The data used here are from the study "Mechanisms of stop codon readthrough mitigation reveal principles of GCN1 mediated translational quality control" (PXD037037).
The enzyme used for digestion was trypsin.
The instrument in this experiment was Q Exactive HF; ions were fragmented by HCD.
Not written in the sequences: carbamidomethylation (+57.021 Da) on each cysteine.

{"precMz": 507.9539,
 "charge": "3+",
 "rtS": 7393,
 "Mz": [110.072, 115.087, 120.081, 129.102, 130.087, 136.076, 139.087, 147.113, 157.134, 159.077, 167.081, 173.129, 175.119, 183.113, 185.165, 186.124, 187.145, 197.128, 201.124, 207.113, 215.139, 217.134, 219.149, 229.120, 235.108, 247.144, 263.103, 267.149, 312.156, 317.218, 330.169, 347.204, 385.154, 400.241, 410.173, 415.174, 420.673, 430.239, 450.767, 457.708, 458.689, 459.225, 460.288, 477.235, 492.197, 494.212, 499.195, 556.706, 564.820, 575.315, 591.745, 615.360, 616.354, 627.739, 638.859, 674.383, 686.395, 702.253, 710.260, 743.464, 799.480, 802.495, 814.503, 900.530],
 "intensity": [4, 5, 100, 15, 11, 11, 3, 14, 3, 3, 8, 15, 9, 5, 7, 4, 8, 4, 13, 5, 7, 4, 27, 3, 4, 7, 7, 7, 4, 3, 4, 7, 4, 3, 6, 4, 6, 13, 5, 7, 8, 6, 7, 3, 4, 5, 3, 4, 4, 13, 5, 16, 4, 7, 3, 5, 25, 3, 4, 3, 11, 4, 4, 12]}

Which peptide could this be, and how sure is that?
* VFFDITIAGKPTGR - very high, 99%

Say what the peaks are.
imm F (120.081) | a2 (219.149) | y7 (686.395) | y6 (615.360) | int DI-CO (201.124) | y4 (430.239) | y9 (900.530) | y8 (799.480) | y1 (175.119) | int IT-CO (187.145) | int FD (263.103) | b2 (247.144) | int IT (215.139) | int FFD (410.173) | y4-NH3(2+) (207.113) | y9(2+) (450.767) | int IT-H2O (197.128) | int FD-CO (235.108) | y11(2+) (564.820) | int GK (186.124) | int DI (229.120) | int FDIT (477.235) | int TG (159.077) | y8(2+) (400.241)

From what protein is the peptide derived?
Peptidyl-prolyl cis-trans isomerase 7 (cyn-7, P52015, Caenorhabditis elegans), residues 6 to 19.